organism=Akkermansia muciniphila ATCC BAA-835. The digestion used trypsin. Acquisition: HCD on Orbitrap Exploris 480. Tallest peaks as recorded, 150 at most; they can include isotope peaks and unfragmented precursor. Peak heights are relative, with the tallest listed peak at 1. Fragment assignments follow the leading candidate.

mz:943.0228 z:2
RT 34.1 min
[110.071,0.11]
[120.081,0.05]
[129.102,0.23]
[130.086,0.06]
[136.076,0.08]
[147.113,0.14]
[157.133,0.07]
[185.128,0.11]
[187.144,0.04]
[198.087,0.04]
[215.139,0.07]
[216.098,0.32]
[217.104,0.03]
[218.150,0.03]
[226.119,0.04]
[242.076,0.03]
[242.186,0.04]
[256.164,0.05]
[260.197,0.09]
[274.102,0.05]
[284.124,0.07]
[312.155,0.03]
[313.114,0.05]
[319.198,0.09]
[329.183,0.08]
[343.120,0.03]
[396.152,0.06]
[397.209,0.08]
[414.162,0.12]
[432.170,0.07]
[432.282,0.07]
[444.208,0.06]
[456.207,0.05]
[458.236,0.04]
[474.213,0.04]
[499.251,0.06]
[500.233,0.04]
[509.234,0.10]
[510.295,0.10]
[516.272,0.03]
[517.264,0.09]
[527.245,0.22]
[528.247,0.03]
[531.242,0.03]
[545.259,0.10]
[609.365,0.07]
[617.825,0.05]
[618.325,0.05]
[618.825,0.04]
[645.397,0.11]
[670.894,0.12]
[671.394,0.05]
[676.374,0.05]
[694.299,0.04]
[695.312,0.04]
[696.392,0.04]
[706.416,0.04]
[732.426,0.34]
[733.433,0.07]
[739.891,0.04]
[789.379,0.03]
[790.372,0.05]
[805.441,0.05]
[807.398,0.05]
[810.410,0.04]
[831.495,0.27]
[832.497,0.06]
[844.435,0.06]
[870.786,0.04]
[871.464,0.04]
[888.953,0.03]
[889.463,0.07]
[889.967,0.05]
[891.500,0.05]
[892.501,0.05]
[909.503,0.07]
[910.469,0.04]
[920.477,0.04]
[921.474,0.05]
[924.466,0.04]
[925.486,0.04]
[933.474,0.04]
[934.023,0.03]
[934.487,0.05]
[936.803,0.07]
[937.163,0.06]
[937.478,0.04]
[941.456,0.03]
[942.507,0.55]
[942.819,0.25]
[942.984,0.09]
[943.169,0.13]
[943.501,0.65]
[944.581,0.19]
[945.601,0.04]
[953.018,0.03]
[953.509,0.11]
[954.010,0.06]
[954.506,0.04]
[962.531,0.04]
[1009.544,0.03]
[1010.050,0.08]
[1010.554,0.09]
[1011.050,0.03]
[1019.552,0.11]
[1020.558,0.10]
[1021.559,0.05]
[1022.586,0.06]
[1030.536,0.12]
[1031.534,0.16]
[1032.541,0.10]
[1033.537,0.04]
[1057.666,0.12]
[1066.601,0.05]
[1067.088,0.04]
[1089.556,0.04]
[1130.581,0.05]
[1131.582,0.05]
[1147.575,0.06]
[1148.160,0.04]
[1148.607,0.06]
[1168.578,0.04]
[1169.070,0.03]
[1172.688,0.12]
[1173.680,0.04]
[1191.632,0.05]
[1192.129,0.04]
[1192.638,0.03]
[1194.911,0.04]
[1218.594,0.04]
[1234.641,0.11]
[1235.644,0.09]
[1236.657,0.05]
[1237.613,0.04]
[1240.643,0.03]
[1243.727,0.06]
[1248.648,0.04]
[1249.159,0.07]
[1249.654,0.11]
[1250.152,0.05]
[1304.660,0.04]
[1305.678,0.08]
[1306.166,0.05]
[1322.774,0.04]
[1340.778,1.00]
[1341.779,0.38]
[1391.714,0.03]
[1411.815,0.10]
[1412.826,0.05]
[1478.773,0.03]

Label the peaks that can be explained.
147.113 y1, 218.150 y2, 319.198 y3, 432.282 y4, 645.397 y7, 732.426 y8, 831.495 y9, 1057.666 y11, 1172.688 y12, 1243.727 y13, 1340.778 y14, 670.894 y14(2+), 1411.815 y15, 706.416 y15(2+), 215.139 b2, 545.259 b6, 1240.643 b13, 129.102 y1-H2O, 130.086 y1-NH3, 1322.774 y14-H2O, 312.155 b3-H2O, 456.207 b5-H2O, 527.245 b6-H2O, 187.144 a2, 517.264 a6, 934.023 precursor-H2O(2+), 274.102 int. TDG, 284.124 int. PAD, 397.209 int. PADL, 510.295 int. PADLL, 609.365 int. PADLLV, 528.247 b6-H2O isotope, 671.394 y14(2+) isotope, 733.433 y8 isotope, 832.497 y9 isotope, 1341.779 y14 isotope, 1412.826 y15 isotope

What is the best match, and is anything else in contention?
{"LTDGSAPADLLVSGGVITAK": 0.99}
Probable co-eluting peptide: TNLDSYILKAEVSGVSQGASKGEMVLK/3 at m/z 942.16, with 216.098 b2, 260.197 y2, 329.183 b3, 444.208 b4, 531.242 b5, 676.374 y6, 891.500 y8, 920.477 b8, 962.531 y9, 1019.552 y10, 1234.641 y12, 1248.648 b11